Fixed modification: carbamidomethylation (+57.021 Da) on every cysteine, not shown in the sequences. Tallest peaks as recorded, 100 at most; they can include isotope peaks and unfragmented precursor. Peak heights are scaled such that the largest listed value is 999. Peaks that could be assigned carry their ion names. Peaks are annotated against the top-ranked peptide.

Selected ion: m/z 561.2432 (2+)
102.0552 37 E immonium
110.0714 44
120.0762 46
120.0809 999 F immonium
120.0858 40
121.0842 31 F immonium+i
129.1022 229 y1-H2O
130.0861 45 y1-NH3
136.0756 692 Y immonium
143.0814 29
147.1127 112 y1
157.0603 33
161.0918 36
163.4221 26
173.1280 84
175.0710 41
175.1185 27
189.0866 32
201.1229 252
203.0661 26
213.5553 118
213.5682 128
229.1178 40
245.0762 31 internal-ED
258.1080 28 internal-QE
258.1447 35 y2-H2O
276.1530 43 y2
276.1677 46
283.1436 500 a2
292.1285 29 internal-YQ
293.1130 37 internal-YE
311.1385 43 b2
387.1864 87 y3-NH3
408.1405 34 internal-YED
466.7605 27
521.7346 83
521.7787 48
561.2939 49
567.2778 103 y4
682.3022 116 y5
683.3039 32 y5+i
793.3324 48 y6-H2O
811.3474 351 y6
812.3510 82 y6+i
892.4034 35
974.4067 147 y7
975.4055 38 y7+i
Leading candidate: FYEDYQEK
Probability correct: 99%
Modified residues: none; Chemical formula: C52H68N10O18; Bond coverage: 6 of 7; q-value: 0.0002; Species: Mus musculus; Precursor neutral mass: 1120.472 Da

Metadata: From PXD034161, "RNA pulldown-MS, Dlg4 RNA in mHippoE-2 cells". The sample comes from Mus musculus. Experimental condition: strain: mHippoE-2; material: hippocampal cell line lysate; extract: RNA pulldown, streptavidin-agarose, biotin elution. Enzymatic digestion was performed using trypsin. Analysis was carried out on Q Exactive HF.